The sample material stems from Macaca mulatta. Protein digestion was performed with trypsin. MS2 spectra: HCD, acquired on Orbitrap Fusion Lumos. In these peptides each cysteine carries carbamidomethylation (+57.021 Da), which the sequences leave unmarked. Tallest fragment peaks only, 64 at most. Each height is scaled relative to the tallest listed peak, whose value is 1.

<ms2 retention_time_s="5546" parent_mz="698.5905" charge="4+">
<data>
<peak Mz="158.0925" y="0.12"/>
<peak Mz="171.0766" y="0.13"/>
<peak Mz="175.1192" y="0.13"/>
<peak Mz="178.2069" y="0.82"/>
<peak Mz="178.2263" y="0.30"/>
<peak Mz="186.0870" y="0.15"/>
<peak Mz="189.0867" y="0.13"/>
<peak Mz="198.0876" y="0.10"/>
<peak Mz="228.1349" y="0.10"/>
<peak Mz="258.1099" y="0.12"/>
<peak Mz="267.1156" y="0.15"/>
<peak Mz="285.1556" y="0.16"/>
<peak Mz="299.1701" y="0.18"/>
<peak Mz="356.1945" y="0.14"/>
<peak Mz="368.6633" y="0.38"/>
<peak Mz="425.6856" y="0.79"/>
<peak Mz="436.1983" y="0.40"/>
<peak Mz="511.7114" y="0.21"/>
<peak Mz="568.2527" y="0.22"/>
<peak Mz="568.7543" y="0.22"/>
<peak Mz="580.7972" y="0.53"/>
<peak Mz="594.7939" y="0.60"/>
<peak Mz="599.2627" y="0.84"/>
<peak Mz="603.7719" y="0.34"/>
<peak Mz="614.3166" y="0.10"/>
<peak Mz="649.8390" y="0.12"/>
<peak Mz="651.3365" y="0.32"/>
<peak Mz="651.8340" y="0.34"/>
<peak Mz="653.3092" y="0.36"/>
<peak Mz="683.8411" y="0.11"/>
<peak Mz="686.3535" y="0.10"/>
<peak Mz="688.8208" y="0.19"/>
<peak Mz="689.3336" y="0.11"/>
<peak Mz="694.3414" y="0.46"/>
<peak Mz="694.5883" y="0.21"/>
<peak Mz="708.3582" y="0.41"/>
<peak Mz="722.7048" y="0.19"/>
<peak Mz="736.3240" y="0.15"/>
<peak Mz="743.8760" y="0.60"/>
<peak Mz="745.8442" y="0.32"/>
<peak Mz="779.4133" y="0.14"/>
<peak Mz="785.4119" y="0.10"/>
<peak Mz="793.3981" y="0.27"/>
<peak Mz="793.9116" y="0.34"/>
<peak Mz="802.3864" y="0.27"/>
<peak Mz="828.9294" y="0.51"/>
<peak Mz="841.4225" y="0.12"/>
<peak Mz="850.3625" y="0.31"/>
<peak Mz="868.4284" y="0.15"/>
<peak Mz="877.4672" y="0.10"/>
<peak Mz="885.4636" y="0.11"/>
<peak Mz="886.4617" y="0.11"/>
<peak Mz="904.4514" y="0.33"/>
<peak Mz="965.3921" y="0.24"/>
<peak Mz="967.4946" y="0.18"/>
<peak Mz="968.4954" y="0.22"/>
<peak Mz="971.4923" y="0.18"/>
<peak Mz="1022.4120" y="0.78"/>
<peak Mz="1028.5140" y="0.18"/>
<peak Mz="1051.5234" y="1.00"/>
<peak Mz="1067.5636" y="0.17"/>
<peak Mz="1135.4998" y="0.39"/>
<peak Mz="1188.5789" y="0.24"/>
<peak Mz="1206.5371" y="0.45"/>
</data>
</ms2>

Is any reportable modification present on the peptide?
No modification to report.

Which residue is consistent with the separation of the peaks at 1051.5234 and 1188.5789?
The residue matching the gap of 137.0555 is histidine (H), residue mass 137.0589.

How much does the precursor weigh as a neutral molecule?
2790.333 Da, which is the difference m/z − 1.00728 multiplied by 4.

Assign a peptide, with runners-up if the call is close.
STSPDRIFFHLNAVALGDGGHYTCR
Assignment confidence: very high
Next best: n/a

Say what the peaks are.
m/z 1051.5234: b(9)
m/z 599.2627: y(4)
m/z 425.6856: y(7)++
m/z 1022.4120: y(9)
m/z 594.7939: b(10)++
m/z 743.8760: b(13)++
m/z 828.9294: b(15)++
m/z 694.3414: precursor-NH3++++
m/z 1206.5371: y(11)
m/z 708.3582: b(12)++
m/z 436.1983: y(3)
m/z 1135.4998: y(10)
m/z 368.6633: y(5)++
m/z 653.3092: y(12)++
m/z 603.7719: y(11)++
m/z 651.8340: b(11)++ isotope
m/z 904.4514: b(8)
m/z 745.8442: y(14)++
m/z 651.3365: b(11)++
m/z 850.3625: y(7)
m/z 802.3864: y(15)++
m/z 965.3921: y(8)
m/z 1188.5789: b(10)
m/z 568.7543: y(10)++ isotope
m/z 568.2527: y(10)++
m/z 694.5883: precursor-NH3++++ isotope
m/z 511.7114: y(9)++
m/z 688.8208: y(13)++
m/z 299.1701: int. LNA
m/z 971.4923: b(18)++
m/z 1028.5140: b(20)++
m/z 285.1556: int. NAV
m/z 186.0870: int. NA
m/z 736.3240: y(5)
m/z 868.4284: y(23)+++
m/z 356.1945: int. NAVA
m/z 171.0766: b(2)-H2O
m/z 189.0867: b(2)
m/z 175.1192: y(1)
m/z 258.1099: b(3)-H2O
m/z 158.0925: y(1)-NH3
m/z 885.4636: b(16)++
m/z 228.1349: int. LN